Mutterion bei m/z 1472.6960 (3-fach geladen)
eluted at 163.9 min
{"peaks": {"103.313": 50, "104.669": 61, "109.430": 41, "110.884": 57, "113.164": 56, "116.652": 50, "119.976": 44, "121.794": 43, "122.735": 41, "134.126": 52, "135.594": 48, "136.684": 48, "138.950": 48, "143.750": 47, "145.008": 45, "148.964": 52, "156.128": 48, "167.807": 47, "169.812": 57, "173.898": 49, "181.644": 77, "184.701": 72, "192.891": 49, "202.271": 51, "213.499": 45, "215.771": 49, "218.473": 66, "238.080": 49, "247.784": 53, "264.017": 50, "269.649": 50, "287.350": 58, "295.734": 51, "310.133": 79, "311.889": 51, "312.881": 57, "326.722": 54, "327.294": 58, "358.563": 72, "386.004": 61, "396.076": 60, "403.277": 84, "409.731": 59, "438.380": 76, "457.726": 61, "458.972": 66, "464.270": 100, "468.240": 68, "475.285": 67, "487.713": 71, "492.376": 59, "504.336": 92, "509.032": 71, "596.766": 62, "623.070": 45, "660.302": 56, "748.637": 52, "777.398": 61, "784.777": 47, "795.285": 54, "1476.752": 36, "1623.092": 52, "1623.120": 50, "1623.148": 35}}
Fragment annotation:
mz,ion
504.336,y2
464.270,b2
777.398,b5
Likeliest peptide: [TMT6plex]-FSPTDFYTVM[Oxidation]EPSVVGDC[Carbamidomethyl]ETTYNIETDIPNEDQK[TMT6plex] - weak, 60%; alternatively something unlisted - weak, 40%
Precursor neutral mass: 4415.066 Da

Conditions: Species of origin: Mytilus galloprovincialis. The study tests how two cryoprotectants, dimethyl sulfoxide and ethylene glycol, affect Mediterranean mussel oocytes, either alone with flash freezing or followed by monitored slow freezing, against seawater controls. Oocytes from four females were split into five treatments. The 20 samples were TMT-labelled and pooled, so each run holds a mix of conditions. Recorded for this sample: material: oocytes; multiplexed conditions: seawater control, DMSO 1.5 M, ethylene glycol 1.5 M, each cryoprotectant with flash freezing or monitored slow freezing; fraction: 4. The protein sample was treated with trypsin for digestion. Recorded on LTQ Orbitrap Elite.